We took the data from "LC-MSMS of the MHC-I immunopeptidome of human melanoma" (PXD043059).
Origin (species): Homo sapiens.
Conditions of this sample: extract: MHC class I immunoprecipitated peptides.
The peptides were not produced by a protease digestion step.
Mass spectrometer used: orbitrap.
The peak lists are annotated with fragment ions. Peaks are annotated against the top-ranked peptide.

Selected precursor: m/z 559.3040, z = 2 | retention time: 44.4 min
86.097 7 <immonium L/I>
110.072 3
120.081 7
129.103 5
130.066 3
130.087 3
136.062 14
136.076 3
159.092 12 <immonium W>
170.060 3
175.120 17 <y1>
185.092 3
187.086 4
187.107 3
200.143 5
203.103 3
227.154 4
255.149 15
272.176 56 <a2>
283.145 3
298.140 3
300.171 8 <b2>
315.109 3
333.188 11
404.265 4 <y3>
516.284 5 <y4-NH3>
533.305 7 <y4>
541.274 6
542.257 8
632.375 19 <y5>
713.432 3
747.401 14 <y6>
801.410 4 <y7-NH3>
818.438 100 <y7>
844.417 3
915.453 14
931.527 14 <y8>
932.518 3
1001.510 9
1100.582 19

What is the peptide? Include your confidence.
WIADVETKR, 99%

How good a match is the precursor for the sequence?
Calculation gives m/z 559.3037, hence an error of +0.6 ppm.

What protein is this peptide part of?
E3 ISG15--protein ligase HERC5 (HERC5, Q9UII4), residues 399 to 407.

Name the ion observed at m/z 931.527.
mz=931.527; ion=y8; description=the last 8 residues (IADVETKR), charge 1+

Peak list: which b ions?
b2.